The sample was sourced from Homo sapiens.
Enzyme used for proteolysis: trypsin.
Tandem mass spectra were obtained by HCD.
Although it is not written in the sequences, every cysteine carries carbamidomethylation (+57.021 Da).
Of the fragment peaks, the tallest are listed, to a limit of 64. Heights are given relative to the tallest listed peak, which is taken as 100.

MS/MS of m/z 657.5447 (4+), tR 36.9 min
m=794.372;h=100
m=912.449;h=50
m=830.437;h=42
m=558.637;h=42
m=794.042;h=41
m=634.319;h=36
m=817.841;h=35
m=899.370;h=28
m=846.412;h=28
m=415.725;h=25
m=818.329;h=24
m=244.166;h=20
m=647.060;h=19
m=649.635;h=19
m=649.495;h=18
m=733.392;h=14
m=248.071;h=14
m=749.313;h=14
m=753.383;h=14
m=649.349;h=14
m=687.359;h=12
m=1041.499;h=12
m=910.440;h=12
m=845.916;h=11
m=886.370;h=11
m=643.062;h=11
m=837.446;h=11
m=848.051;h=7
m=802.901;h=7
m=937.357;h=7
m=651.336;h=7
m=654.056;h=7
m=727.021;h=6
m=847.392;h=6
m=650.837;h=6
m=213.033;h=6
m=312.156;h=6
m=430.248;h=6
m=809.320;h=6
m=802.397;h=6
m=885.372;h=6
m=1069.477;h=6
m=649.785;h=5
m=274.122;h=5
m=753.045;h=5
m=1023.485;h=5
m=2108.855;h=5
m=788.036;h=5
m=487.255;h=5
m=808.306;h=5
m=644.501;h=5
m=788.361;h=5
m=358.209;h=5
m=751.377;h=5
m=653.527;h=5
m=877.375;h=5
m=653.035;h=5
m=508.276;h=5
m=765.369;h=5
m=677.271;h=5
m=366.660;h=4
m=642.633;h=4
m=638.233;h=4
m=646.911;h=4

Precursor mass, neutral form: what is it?
From (m/z − 1.00728) × 4 we get 2626.150 Da.

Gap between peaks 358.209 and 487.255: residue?
The residue matching the gap of 129.046 is glutamate (E), residue mass 129.043.

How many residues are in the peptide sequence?
The peptide has 22 residues.

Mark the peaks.
y2 at 244.166 | b2 at 248.071 | y3 at 358.209 | y7++ at 415.725 | y4 at 487.255 | y5 at 634.319 | b6 at 677.271 | y11++ at 687.359 | y6 at 733.392 | b13++ at 749.313 | y20+++ at 794.042 | y20+++ iso1 at 794.372 | y13++ at 802.397 | y13++ iso1 at 802.901 | b7 at 808.306 | b14-NH3++ at 809.320 | b14++ at 817.841 | y7 at 830.437 | y14++ at 845.916 | y21+++ at 847.392 | b15++ at 899.370 | y15++ at 910.440 | b8 at 937.357

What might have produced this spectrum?
SCSDRAMESTESRHYPVFENPK
Confidence: very high
Close rivals: -